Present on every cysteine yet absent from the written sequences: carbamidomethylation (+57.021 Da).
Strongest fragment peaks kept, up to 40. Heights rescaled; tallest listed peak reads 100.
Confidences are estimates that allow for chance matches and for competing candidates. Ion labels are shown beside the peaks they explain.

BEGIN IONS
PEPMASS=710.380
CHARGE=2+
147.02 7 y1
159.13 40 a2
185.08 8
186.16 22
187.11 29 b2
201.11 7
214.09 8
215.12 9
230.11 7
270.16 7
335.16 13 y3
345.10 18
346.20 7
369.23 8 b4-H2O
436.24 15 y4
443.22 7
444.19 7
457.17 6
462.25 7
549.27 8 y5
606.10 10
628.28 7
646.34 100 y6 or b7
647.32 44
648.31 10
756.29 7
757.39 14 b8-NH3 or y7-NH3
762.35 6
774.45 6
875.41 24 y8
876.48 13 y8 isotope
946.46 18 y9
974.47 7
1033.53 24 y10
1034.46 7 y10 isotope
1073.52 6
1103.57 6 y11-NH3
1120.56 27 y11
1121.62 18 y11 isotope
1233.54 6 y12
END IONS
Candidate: SVISSATQPLTGMK [99%]
Matched intensity: 63%; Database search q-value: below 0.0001; Source protein: Cell wall hydrolase/autolysin (Tery_4034, Q10XH3); Position in protein: 443-456; Species: Trichodesmium erythraeum; Observed mass: 1418.745 Da; Residues the ladder does not order: S1-V2, T7-P9, G12-M13

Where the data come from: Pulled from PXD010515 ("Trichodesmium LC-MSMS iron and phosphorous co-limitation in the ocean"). Organism of origin: Trichodesmium erythraeum IMS101. Experimental condition: strain: IMS101. Enzymatic digestion was performed using trypsin. Instrument of acquisition: Orbitrap Fusion. Fragment tolerance: 0.5 m/z.